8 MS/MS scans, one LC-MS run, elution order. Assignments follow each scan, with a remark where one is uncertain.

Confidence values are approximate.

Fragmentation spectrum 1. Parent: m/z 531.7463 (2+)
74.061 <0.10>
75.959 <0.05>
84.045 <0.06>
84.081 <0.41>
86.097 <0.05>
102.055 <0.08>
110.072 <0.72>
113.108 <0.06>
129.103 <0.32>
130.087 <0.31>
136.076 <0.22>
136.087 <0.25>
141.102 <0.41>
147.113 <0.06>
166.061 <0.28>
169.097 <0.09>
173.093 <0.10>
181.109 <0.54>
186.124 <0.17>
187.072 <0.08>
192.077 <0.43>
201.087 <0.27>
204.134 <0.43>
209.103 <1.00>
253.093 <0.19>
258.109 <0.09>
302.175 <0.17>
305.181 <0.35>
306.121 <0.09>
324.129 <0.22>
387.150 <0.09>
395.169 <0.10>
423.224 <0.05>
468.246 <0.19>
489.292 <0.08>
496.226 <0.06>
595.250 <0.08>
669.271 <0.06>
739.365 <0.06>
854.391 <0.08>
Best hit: not identified

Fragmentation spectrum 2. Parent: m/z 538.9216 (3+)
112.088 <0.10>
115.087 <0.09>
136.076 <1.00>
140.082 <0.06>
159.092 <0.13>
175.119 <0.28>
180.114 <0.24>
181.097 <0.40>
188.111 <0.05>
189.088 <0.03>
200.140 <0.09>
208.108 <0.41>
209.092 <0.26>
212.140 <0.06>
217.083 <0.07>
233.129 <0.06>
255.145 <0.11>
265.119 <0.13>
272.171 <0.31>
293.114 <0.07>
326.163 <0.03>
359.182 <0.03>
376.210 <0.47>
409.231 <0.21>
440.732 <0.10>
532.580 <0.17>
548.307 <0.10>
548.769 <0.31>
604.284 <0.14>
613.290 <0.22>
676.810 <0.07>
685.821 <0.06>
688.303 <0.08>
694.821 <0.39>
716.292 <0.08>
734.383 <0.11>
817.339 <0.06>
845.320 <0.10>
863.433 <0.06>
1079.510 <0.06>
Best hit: QPYESEEWRHPR at M+1
Confidence: 99%
Formula: C71H100N22O22 | Share of listed intensity explained: 79% | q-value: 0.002 | Stretches of unproven order: Q1-P2, S5-E6, W8-R9
Ions assigned: 136.076 immonium Y; 376.210 y5++; 208.108 b2-H2O; 694.821 y10++; 548.769 y8++; 272.171 y2; 175.119 y1; 209.092 b2-NH3; 613.290 y9++; 409.231 y3; 532.580 parent-H2O+++; 604.284 y9-H2O++; 159.092 immonium W; 265.119 internal-YE-CO; 255.145 y2-NH3; 734.383 y5-NH3; 440.732 y6++; 112.088 immonium R-NH3; 548.307 y4-NH3; 716.292 b6-H2O; 217.083 internal-ES; 293.114 internal-YE; 863.433 y6-NH3; 1079.510 y8-NH3; 685.821 y10-H2O++; 189.088 internal-ES-CO

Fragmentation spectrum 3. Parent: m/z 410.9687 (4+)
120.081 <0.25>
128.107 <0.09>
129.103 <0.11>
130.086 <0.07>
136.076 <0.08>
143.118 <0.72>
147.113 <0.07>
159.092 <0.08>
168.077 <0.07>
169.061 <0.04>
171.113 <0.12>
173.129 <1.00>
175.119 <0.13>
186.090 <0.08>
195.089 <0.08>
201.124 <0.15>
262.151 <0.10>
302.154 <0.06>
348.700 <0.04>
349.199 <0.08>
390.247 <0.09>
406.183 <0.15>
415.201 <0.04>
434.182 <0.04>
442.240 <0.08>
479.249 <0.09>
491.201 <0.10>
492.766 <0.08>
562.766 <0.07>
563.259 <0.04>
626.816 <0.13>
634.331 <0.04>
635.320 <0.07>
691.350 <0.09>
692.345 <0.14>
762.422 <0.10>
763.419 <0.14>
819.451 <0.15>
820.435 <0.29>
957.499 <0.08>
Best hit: AVSLQGQHGPFQ[Deamidated]SRK
Confidence: 85%
Also possible: anything else [15%]
Formula: C71H113N23O22 | Share of listed intensity explained: 41% | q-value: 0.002 | Stretches of unproven order: A1-V2, S3-Q7, P10-Q12, S13-R14
Ions assigned: 143.118 a2; 820.435 y7; 120.081 immonium F; 763.419 y6; 626.816 y11-H2O++; 171.113 b2; 129.103 y1-H2O; 390.247 y3; 479.249 y8++; 957.499 y8; 147.113 y1; 130.086 y1-NH3; 302.154 internal-GPF

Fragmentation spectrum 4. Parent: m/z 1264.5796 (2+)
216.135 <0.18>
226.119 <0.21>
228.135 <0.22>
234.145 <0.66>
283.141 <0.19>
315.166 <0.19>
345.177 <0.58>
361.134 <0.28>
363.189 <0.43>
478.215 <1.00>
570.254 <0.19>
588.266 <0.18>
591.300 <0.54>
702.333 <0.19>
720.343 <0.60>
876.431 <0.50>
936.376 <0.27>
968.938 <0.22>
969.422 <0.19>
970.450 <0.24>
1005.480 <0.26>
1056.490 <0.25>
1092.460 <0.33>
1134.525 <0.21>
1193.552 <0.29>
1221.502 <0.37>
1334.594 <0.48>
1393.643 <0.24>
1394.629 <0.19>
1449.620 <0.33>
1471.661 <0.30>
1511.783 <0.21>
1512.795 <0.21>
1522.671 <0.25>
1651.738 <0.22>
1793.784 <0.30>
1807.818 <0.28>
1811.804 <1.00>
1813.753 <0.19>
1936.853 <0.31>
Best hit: GGLSTGDKPGGEHAEEEGVEIDESK at M+1
Confidence: 99%
Formula: C103H163N29O45 | Share of listed intensity explained: 80% | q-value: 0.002 | Stretches of unproven order: G1-L3, T5-D7, P9-E12, A14-E15, G18-V19, S24-K25
Ions assigned: 1811.804 y17; 478.215 y4; 234.145 y2; 720.343 y6; 345.177 y3-H2O; 591.300 y5; 876.431 y8; 1334.594 y12; 363.189 y3; 1936.853 b20; 1471.661 y13; 1793.784 y17-H2O; 1193.552 b13; 1807.818 b19; 361.134 internal-STGD; 1005.480 y9; 1522.671 b16; 1056.490 b12; 1393.643 b15; 970.450 y18++; 968.938 b20++; 228.135 b3; 1651.738 b17; 1134.525 y10; 702.333 y6-H2O; 315.166 b4; 570.254 b7-H2O; 216.135 y2-H2O; 588.266 b7

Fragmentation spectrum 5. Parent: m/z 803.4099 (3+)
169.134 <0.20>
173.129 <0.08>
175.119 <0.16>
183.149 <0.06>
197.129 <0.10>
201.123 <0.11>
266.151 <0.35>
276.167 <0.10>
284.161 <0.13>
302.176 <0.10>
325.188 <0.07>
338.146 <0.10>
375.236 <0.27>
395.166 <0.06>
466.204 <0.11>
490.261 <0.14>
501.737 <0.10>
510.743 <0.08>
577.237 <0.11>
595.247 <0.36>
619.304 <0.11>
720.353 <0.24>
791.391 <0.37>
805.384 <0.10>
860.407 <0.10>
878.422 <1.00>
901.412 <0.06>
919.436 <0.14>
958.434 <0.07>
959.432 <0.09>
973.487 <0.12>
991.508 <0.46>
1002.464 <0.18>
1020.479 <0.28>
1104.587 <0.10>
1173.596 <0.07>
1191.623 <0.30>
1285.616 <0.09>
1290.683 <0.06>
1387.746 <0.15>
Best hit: EAHQEPLNTPVSLLSATEDVTR at M+1
Confidence: 99%
Formula: C102H167N29O38 | Share of listed intensity explained: 94% | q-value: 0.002 | Stretches of unproven order: E1-H3, P6-L7
Ions assigned: 878.422 y8; 991.508 y9; 791.391 y7; 595.247 b5; 266.151 internal-PVS-H2O; 1191.623 y11; 1020.479 b9; 375.236 y3; 720.353 y6; 169.134 internal-PV-CO; 1002.464 b9-H2O; 175.119 y1; 1387.746 y13; 490.261 y4; 919.436 b8; 284.161 internal-PVS; 973.487 y9-H2O; 201.123 internal-SL; 577.237 b5-H2O; 619.304 y5; 466.204 b4; 197.129 internal-PV; 276.167 y2; 501.737 b9-H2O++; 805.384 b7; 1104.587 y10; 338.146 b3; 860.407 y8-H2O; 1285.616 b12-H2O; 173.129 internal-SL-CO; 510.743 b9++; 325.188 internal-PLN; 901.412 b8-H2O; 395.166 internal-HQE; 1290.683 y12

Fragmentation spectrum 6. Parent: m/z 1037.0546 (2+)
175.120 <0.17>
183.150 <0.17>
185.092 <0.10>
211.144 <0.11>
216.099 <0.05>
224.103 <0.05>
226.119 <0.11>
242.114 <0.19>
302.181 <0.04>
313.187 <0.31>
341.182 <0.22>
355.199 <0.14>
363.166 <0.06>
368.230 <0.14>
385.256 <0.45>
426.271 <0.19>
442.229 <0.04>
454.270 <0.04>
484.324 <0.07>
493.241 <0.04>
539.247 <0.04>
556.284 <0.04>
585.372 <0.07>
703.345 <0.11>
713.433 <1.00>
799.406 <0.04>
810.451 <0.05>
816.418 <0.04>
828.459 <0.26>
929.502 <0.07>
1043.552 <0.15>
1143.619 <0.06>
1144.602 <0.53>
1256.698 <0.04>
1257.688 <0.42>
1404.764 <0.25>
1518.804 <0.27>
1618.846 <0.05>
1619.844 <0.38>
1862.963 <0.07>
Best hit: IPSGVTNFITNTN[Deamidated]QTVPLR
Confidence: 98%
Formula: C91H149N25O30 | Share of listed intensity explained: 87% | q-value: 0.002 | Stretches of unproven order: I1-P2, S3-G4, P17-L18
Ions assigned: 713.433 y6; 1144.602 b11; 385.256 y3; 1257.688 y11; 1619.844 y14; 1518.804 y13; 828.459 y7; 1404.764 y12; 341.182 internal-PSGV; 426.271 a5; 242.114 internal-PSG; 175.120 y1; 183.150 a2; 1043.552 y9; 355.199 b4; 368.230 y3-NH3; 211.144 b2; 185.092 internal-PS; 929.502 b9; 1862.963 y17; 585.372 y5; 484.324 y4; 363.166 internal-TNF; 224.103 internal-PSG-H2O; 216.099 internal-TN; 810.451 y7-H2O; 454.270 b5; 799.406 b8-NH3; 442.229 internal-PSGVT; 816.418 b8

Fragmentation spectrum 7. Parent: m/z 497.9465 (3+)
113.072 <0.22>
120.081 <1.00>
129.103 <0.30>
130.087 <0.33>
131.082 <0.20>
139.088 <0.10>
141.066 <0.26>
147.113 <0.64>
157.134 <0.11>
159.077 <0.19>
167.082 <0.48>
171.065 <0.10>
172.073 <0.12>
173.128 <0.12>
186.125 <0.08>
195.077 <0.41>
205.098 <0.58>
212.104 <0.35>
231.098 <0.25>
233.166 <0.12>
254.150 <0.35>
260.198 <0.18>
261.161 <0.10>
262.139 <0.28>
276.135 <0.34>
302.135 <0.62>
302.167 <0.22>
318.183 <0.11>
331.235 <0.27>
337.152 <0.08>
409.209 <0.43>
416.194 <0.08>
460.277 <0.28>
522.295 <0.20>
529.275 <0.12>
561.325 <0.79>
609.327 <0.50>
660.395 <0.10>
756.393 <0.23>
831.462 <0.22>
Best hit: GTIFGALGNVTEAIK at M+1
Confidence: 99%
Formula: C67H111N17O21 | Share of listed intensity explained: 65% | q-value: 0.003 | Stretches of unproven order: G1-T2, I3-L7, G8-N9
Ions assigned: 120.081 immonium F; 561.325 y5; 147.113 y1; 302.135 internal-TEA; 205.098 internal-FG; 254.150 b3-H2O; 276.135 internal-FGA; 130.087 y1-NH3; 129.103 y1-H2O; 460.277 y4; 331.235 y3; 141.066 b2-H2O; 231.098 internal-TE; 831.462 y8; 131.082 a2; 159.077 b2; 260.198 y2; 529.275 b6-H2O; 172.073 internal-GN; 233.166 internal-IF-CO; 318.183 internal-IFG; 660.395 y6; 261.161 internal-IF

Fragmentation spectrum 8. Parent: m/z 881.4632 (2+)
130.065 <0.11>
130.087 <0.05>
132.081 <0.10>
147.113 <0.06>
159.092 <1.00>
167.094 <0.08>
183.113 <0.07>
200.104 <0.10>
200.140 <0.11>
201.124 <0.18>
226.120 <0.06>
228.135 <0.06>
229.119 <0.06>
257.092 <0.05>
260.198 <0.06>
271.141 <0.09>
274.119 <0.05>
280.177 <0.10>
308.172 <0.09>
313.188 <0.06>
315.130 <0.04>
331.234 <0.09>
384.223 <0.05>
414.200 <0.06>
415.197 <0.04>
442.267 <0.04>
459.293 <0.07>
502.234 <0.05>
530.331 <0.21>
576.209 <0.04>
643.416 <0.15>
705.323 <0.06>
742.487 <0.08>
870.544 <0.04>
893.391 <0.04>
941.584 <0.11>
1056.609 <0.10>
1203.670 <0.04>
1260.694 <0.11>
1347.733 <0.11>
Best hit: N[Deamidated]LWSGFDAQVIAQALK
Confidence: 95%
Formula: C81H124N20O24 | Share of listed intensity explained: 80% | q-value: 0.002 | Stretches of unproven order: N1-L2
Ions assigned: 159.092 immonium W; 530.331 y5; 201.124 a2; 643.416 y6; 1347.733 y13; 941.584 y9; 200.140 internal-QV-CO; 1260.694 y12; 200.104 internal-AQ; 1056.609 y10; 331.234 y3; 271.141 internal-AQA; 742.487 y7; 459.293 y4; 147.113 y1; 414.200 internal-DAQV; 260.198 y2; 229.119 b2; 313.188 internal-IAQ; 228.135 internal-QV; 274.119 internal-WS; 502.234 b4; 384.223 internal-IAQA; 130.087 y1-NH3; 442.267 y4-NH3; 415.197 b3; 315.130 internal-DAQ; 1203.670 y11; 870.544 y8

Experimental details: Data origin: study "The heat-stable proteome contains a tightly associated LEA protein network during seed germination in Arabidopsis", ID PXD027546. Species: Arabidopsis thaliana. The study follows Arabidopsis seed germination over 72 hours, from dry seed through 24, 36, 48, 60 and 72 hours after imbibition. It focuses on the heat-stable proteome, including late embryogenesis abundant proteins, alongside primary metabolites. Three biological replicates per time point were used for proteomics. Digestion protease: trypsin. Fragmentation by HCD; spectra measured on Q Exactive HF.